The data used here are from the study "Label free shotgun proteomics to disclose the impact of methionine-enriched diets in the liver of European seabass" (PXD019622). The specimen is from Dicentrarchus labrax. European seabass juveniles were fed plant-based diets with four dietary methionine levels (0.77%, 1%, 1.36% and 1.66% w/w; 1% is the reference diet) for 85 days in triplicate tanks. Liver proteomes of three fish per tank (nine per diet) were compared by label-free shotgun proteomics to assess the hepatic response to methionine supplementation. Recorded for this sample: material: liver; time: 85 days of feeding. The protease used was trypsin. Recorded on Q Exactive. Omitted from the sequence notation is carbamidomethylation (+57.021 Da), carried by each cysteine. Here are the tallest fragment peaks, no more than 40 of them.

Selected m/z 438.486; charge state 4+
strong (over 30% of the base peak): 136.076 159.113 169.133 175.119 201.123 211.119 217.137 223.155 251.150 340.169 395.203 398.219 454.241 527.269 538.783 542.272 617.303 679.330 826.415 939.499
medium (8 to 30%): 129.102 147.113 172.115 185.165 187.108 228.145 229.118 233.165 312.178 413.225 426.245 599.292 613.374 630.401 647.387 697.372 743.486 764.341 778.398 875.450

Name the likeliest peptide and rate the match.
* VESVFLHIEAVNTHR, confident

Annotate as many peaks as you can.
175.119	y1
201.123	a2
229.118	b2
312.178	y2
398.219	internal FLH
413.225	y3
527.269	y4
538.783	y9++
697.372	y6
826.415	y7
939.499	y8

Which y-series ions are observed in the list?
y1, y2, y3, y4, y6, y7, y8 and y9.

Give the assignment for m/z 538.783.
m/z 538.783 = y9++; the last 9 residues (HIEAVNTHR), charge 2+.